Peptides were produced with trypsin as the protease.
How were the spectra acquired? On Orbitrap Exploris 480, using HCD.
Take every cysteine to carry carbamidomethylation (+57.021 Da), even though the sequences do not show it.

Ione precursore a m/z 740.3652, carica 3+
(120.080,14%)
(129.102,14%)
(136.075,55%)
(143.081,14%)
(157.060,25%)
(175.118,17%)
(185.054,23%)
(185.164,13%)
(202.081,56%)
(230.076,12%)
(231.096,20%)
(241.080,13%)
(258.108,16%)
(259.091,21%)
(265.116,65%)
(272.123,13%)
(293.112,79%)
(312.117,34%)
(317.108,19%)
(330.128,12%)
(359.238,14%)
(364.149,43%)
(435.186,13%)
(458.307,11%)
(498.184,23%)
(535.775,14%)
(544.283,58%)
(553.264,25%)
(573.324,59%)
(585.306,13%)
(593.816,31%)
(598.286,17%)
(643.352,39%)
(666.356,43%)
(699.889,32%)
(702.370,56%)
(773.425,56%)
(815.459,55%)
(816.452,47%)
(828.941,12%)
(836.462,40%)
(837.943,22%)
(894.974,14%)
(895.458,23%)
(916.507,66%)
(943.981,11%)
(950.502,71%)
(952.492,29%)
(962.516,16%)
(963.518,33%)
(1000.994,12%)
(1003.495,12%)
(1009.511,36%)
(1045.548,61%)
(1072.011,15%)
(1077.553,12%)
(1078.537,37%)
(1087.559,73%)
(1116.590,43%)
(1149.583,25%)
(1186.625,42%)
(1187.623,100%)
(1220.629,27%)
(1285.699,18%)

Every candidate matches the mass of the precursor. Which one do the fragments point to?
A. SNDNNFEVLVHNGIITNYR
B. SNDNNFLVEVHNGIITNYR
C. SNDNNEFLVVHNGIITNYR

C, namely SNDNNEFLVVHNGIITNYR. The b and y ion matches total 15 for A, 14 for B and 18 for C.

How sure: near certain
Labelled peaks: F immonium at 120.080 | Y immonium at 136.075 | y1 at 175.118 | b2-NH3 at 185.054 | b2 at 202.081 | int. ND at 230.076 | b3 at 317.108 | y9-NH3++ at 535.775 | y9++ at 544.283 | y4 at 553.264 | y10-NH3++ at 585.306 | y10++ at 593.816 | y11++ at 643.352 | y5 at 666.356 | y12++ at 699.889 | y13++ at 773.425 | y14-H2O++ at 828.941 | y7 at 836.462 | y14++ at 837.943 | y15++ at 894.974 | y8 at 950.502 | y17-NH3++ at 1000.994 | y17++ at 1009.511 | y9 at 1087.559 | y10 at 1186.625 | y11 at 1285.699